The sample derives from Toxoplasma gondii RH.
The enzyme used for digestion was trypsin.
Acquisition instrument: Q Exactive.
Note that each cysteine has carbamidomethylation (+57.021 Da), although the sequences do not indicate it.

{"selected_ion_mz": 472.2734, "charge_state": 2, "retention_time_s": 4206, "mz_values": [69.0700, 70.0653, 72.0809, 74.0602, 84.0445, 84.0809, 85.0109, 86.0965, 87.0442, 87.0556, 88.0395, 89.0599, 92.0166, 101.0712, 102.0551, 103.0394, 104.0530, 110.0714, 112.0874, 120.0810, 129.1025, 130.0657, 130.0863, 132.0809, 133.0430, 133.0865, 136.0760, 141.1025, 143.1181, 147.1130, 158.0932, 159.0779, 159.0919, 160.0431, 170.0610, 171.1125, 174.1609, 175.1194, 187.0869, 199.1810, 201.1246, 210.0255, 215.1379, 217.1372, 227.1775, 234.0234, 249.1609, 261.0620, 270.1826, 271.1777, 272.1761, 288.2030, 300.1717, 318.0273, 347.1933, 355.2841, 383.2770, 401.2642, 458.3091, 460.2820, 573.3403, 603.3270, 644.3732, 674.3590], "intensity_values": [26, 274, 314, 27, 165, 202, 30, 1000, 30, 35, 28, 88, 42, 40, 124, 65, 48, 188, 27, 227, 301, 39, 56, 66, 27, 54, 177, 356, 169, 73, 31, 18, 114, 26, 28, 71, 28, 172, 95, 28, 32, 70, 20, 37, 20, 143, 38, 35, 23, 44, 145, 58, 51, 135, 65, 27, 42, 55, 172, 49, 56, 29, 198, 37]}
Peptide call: LWADAVLR, high
Calculated monoisotopic mass: 942.5287 Da | Precursor error: +3.8 ppm | Intensity explained: 37% | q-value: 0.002 | Precursor neutral mass: 942.532 Da | Stretches of unproven order: L1-W2, A5-V6
Annotated peaks: imm(V) 72.0809, imm(L/I) 86.0965, imm(D) 88.0395, imm(R-NH3) 112.0874, y1-NH3 158.0932, imm(W) 159.0919, y1 175.1194, y2-NH3 271.1777, a2 272.1761, y2 288.2030, b2 300.1717, y4 458.3091, y5 573.3403, y6 644.3732